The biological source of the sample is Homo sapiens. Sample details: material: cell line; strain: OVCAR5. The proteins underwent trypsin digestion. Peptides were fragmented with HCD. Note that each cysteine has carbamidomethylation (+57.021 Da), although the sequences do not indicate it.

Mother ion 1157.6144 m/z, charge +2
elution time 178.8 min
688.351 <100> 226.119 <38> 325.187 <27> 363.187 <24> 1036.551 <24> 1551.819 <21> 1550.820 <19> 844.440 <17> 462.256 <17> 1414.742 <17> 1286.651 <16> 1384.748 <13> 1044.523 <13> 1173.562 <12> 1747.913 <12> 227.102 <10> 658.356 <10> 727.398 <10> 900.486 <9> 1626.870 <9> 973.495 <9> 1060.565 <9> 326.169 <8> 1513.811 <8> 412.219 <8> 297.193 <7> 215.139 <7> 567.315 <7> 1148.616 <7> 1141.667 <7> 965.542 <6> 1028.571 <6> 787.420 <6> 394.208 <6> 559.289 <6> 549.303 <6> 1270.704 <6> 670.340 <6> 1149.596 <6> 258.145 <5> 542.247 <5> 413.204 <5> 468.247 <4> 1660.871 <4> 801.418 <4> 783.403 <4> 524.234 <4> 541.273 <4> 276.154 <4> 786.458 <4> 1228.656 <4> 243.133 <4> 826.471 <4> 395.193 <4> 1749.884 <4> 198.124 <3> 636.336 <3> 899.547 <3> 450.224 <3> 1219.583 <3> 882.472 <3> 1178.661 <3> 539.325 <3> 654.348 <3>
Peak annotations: 276.154 is y2; 363.187 is y3; 462.256 is y4; 688.351 is y6; 787.420 is y7; 844.440 is y8; 973.495 is y9; 1044.523 is y10; 1173.562 is y11; 1286.651 is y12; 1414.742 is y13; 1513.811 is y14; 1660.871 is y15; 1747.913 is y16; 1036.551 is y19^2; 243.133 is b2; 468.247 is b4; 567.315 is b5; 654.348 is b6; 801.418 is b7; 900.486 is b8; 1028.571 is b9; 1141.667 is b10; 1270.704 is b11; 1626.870 is b15; 258.145 is y2-H2O; 670.340 is y6-H2O; 549.303 is b5-H2O; 636.336 is b6-H2O; 783.403 is b7-H2O; 882.472 is b8-H2O; 215.139 is a2; 1148.616 is prec-H2O^2; 198.124 is int. PQ-CO; 226.119 is int. PQ; 227.102 is int. PE; 325.187 is int. PQV; 326.169 is int. VPE; 412.219 is int. PQVS; 413.204 is int. PEVS; 542.247 is int. PEVSE; 559.289 is int. PQVSF; 658.356 is int. PQVSFV
Assignment: ELPQVSFVKLEAEGVPEVSEK
Confidence: 0.99
Other candidates: none
Calculated mass: 2313.2104 Da | Error: +1.7 ppm | Bonds covered: 16 of 20 | Protein match: Glutaredoxin-3 (GLRX3, O76003) | Observed mass: 2313.214 Da